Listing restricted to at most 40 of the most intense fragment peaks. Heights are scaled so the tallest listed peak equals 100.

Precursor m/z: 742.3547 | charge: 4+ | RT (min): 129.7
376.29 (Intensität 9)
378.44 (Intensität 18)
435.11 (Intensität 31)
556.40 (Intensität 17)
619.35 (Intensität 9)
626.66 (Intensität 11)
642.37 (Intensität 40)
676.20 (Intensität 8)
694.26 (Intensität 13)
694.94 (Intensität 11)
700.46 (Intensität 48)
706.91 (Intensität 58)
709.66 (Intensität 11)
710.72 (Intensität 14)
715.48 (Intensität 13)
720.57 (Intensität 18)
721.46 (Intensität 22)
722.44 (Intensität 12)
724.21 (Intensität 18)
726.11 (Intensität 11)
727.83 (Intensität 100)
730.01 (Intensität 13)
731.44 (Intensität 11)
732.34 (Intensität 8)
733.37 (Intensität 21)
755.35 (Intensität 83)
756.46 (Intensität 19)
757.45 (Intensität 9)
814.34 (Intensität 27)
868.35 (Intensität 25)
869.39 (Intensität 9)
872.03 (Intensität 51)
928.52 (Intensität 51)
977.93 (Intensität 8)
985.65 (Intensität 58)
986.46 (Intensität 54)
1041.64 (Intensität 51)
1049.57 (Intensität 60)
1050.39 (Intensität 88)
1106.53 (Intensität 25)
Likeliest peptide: [+229.1629]-GAVAGGLIQDLDNC[+57.0215]SVM[+15.9949]AVDC[+57.0215]EDRR, 90%
Calculated monoisotopic mass: 2965.3895 Da; Precursor mass error: +0.1 ppm; Bonds covered: 8 of 24; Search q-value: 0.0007; Taxon: Homo sapiens; Stretches of unproven order: G1-G6, C14-R25
Fragment annotation: [(556.40, "b10(2+)"), (619.35, "y15(3+)"), (642.37, "b6"), (700.46, "y17(3+)"), (727.83, "b13(2+)"), (755.35, "b7"), (756.46, "b7 M+1"), (814.34, "y13(2+)"), (868.35, "b8"), (869.39, "b8 M+1"), (872.03, "y14(2+)"), (928.52, "y15(2+)"), (985.65, "y16(2+)"), (1050.39, "y17(2+) or b19-H2O(2+)"), (1106.53, "y18(2+)")]

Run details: The biological source of the sample is Homo sapiens. Experimental condition: run type: fraction series; material: hiPSC-derived pancreatic endocrine cells and adult pancreatic islets (mixed in TMT pool); extract: basic pH reversed-phase peptide fraction. Digestion enzyme: trypsin. Run on Orbitrap Fusion, fragmented with CID. Low-resolution MS/MS; allow 0.5 m/z on fragment masses.